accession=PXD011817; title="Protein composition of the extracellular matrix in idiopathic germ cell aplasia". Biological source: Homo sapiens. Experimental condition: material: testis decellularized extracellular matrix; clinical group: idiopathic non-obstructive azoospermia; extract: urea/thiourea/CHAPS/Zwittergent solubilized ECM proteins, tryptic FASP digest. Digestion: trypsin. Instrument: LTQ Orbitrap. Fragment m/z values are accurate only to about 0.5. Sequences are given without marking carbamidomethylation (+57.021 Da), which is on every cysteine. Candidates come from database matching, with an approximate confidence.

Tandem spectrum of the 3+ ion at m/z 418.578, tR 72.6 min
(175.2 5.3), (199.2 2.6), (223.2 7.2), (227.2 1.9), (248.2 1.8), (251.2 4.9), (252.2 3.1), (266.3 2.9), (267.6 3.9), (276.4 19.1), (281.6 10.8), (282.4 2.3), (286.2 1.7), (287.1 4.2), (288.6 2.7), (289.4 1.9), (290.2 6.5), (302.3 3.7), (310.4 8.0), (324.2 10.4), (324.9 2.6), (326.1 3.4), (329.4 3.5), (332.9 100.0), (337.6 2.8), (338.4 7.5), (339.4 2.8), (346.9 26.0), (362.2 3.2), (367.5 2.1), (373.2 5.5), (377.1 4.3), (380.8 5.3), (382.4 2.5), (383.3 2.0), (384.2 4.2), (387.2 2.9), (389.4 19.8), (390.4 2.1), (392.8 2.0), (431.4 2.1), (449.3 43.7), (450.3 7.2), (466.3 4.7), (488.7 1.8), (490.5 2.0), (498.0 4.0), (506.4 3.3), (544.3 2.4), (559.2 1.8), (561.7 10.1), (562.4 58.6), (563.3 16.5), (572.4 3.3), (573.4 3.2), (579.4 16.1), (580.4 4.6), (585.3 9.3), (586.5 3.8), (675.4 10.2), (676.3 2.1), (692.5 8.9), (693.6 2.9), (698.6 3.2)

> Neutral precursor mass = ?
The value is 1252.712 Da, the product of (m/z − 1.00728) and 3.

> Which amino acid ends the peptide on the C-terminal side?
Lysine, i.e. K.

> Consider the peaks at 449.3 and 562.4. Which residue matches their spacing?
The observed gap, 113.1, agrees with the residue mass of leucine or isoleucine (L/I), 113.1.

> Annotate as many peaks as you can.
| m/z | ion |
|---|---|
| 362.2 | y3 |
| 449.3 | y4 |
| 562.4 | y5 |
| 675.4 | y6 |
| 266.3 | b2 |
| 466.3 | b4 |
| 579.4 | b5 |
| 290.2 | b5++ |
| 692.5 | b6 |
| 346.9 | b6++ |
| 450.3 | y4 isotope |
| 563.3 | y5 isotope |
| 580.4 | b5 isotope |
| 676.3 | y6 isotope |
| 693.6 | b6 isotope |

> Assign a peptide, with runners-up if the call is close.
HKEALIISNTK (confidence 0.90)

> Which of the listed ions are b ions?
b2, b4, b5 and b6.